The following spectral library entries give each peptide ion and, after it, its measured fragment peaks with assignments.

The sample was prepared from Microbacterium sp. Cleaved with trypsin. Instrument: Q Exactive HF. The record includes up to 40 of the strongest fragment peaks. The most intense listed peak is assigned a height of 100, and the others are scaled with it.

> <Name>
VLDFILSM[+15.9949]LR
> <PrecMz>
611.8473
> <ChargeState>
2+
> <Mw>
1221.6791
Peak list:
	1010.527, 42 (y8)
	946.532, 64 (y8-CH4SO)
	895.510, 16 (y7)
	831.509, 17 (y7-CH4SO)
	748.443, 22 (y6)
	684.441, 18 (y6-CH4SO)
	635.355, 37 (y5)
	571.359, 36 (y5-CH4SO)
	522.270, 24 (y4)
	475.255, 7 (b4)
	458.275, 9 (y4-CH4SO)
	447.257, 9 (a4)
	376.186, 14 (int(LDF))
	328.186, 43 (b3)
	263.102, 14 (int(DF))
	235.108, 6 (int(DF-CO))
	233.163, 4
	213.160, 37 (b2)
	185.165, 100 (a2)
	185.129, 5
	175.119, 17 (y1)
	157.133, 14
	136.076, 17
	130.065, 7
	120.081, 36 (F immonium)
	101.071, 5
	87.056, 6
	86.097, 98 (L/I immonium)
Posterior probability: 0.99

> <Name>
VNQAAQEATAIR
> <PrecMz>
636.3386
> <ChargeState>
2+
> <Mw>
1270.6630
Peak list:
	1183.557, 6
	1058.561, 27 (y10)
	1041.526, 7 (y10-NH3)
	930.499, 85 (y9)
	859.466, 100 (y8)
	788.423, 51 (y7)
	660.367, 32 (y6)
	531.327, 32 (y5)
	460.289, 21 (y4)
	413.218, 6 (b4)
	385.183, 7 (int(NQAA))
	368.193, 9
	359.237, 6 (y3)
	351.165, 18
	342.178, 30 (b3)
	325.151, 20 (b3-NH3)
	314.146, 10 (int(NQA))
	297.155, 7
	288.204, 6 (y2)
	243.109, 32 (int(NQ))
	226.082, 9
	214.118, 42 (b2)
	213.064, 7
	200.103, 11 (int(QA))
	197.092, 19 (b2-NH3)
	186.124, 6 (a2)
	175.119, 35 (y1)
	172.107, 7 (int(QA-CO))
	132.077, 7
	101.071, 58 (Q immonium)
Posterior probability: 0.99